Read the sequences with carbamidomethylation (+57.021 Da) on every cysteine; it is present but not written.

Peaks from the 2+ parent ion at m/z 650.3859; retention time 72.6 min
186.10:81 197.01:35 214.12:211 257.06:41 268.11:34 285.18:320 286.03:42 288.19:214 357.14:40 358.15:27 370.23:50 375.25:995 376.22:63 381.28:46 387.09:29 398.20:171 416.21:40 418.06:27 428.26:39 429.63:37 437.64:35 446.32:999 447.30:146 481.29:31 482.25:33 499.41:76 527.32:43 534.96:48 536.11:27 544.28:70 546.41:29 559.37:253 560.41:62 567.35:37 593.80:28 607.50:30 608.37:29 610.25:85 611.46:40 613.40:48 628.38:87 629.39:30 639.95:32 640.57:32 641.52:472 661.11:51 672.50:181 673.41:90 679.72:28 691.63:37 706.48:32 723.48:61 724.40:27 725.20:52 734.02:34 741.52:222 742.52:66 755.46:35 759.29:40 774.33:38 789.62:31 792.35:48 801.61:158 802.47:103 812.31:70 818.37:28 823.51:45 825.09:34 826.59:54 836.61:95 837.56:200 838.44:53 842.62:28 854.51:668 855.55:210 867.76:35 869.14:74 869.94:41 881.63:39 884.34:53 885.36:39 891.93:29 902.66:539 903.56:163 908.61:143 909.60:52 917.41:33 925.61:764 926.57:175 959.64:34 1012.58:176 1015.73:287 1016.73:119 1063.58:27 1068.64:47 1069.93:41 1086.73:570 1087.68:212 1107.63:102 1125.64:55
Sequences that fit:
1) NVALTELLASLR [99%]
Formula: C57H102N16O18
Calculated mass: 1298.7558 Da
Precursor error: +1.1 ppm
Residues whose order the peaks leave open: N1-V2
Fragment matches:
- 288.19: y(2)
- 375.25: y(3)
- 446.32: y(4)
- 559.37: y(5)
- 672.50: y(6)
- 801.61: y(7)
- 902.66: y(8)
- 1015.73: y(9)
- 1086.73: y(10)
- 214.12: b(2)
- 285.18: b(3)
- 398.20: b(4)
- 499.41: b(5)
- 628.38: b(6)
- 741.52: b(7)
- 854.51: b(8)
- 925.61: b(9)
- 1012.58: b(10)
- 1125.64: b(11)
- 428.26: y(4)-18
- 1068.64: y(10)-18
- 268.11: b(3)-17
- 381.28: b(4)-17
- 481.29: b(5)-18
- 482.25: b(5)-17
- 723.48: b(7)-18
- 836.61: b(8)-18
- 837.56: b(8)-17
- 908.61: b(9)-17
- 1107.63: b(11)-18
- 186.10: a(2)
- 370.23: a(4)
- 641.52: prec-18^2
- 376.22: y(3)+i
- 447.30: y(4)+i
- 560.41: y(5)+i
- 629.39: b(6)+i
- 673.41: y(6)+i
- 742.52: b(7)+i
- 802.47: y(7)+i
- 838.44: b(8)-17+i
- 855.55: b(8)+i
- 903.56: y(8)+i
- 909.60: b(9)-17+i
- 926.57: b(9)+i
- 1016.73: y(9)+i
- 1087.68: y(10)+i

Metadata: The sample comes from Cutibacterium granulosum DSM 20700. Enzymatic digestion was performed using trypsin. Setup: Orbitrap Fusion Lumos, CID. MS2 resolution: low (0.5 m/z tolerance).